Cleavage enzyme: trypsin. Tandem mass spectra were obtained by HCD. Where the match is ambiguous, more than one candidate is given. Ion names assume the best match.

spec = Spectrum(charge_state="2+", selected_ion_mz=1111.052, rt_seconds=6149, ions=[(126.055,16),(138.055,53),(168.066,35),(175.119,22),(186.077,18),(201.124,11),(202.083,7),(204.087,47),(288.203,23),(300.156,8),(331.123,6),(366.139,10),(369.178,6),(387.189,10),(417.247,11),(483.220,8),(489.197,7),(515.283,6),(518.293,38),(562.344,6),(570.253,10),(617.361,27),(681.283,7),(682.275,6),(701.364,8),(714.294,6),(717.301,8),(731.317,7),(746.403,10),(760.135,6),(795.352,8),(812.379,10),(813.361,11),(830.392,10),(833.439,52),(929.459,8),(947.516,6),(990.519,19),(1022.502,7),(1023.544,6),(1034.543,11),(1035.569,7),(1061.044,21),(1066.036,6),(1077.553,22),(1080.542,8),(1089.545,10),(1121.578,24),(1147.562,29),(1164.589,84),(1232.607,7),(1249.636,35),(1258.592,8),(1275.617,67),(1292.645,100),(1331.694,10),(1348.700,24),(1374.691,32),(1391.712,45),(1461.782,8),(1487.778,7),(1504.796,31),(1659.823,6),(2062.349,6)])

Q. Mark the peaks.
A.
- 175.119: y1
- 288.203: y2
- 417.247: y3
- 518.293: y4
- 617.361: y5
- 746.403: y6
- 833.439: y7
- 990.519: y8
- 1077.553: y9
- 1164.589: y10
- 1292.645: y11
- 1391.712: y12
- 1504.796: y13
- 300.156: b3
- 387.189: b4
- 717.301: b7
- 830.392: b8
- 929.459: b9
- 1147.562: y10-17
- 1275.617: y11-17
- 1374.691: y12-17
- 1487.778: y13-17
- 369.178: b4-18
- 483.220: b5-18
- 570.253: b6-18
- 812.379: b8-18
- 813.361: b8-17
- 201.124: a2
- 202.083: internal SN
- 331.123: internal NSE

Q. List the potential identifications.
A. EVASNSELVQSSR[Deamidated]SEVTELR
How sure: 99%